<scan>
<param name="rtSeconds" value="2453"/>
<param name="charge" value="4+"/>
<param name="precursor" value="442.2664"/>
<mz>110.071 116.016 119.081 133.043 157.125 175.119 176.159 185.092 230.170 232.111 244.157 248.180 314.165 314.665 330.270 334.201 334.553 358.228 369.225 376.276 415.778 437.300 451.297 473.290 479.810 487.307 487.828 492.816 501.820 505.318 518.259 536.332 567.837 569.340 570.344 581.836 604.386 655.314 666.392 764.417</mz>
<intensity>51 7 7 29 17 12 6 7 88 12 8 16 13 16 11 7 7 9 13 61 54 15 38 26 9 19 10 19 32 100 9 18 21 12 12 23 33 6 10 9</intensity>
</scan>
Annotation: [(133.043, "imm. C(cam)"), (230.170, "whole tag"), (244.157, "y2-18^2"), (330.270, "a1"), (376.276, "y1"), (415.778, "b3^2"), (451.297, "b4^2"), (473.290, "b2"), (487.307, "y2-18"), (492.816, "b5-18^2"), (501.820, "b5^2"), (505.318, "y2"), (581.836, "b6^2"), (604.386, "y3"), (764.417, "y4")]
Sequences that fit:
1) (tmt)-KDK(tmt)ATC(cam)VEK(tmt) - favoured
2) K(tmt)DK(tmt)ATC(cam)VEK(tmt) - outside chance
The fragments leave the site open.
Source protein: Serotransferrin (TF, Q29443) | Neutral mass: 1765.036 Da

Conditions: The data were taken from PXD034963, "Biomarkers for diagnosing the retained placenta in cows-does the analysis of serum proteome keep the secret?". Source organism: Bos taurus. Peptides were generated by digestion with trypsin. The instrument was Q Exactive.